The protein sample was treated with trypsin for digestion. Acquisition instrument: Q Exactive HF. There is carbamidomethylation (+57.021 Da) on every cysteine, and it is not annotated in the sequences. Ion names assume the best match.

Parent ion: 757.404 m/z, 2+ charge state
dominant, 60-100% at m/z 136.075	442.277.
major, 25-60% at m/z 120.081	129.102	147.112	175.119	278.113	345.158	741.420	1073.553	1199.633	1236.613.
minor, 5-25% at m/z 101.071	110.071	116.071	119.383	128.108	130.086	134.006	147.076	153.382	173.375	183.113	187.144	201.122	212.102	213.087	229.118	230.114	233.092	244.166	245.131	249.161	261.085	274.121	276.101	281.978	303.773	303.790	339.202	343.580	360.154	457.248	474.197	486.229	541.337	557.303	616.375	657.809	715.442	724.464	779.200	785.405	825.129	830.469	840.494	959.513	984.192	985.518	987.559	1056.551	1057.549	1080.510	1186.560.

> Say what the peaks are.
y1 (175.119) | y4 (442.277) | y5 (557.303) | y7 (741.420) | y8 (840.494) | y9 (987.559) | y11 (1199.633) | b2 (201.122) | b2-18 (183.113) | int PDF (360.154) | int NPDF (474.197) | immonium F (120.081)

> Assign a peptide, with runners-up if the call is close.
VTNPDFVAIDPAVR, probability 0.99

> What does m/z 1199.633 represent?
Peak at m/z 1199.633, assigned y11: the last 11 residues (PDFVAIDPAVR), charge 1+.

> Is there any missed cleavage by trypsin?
No, none.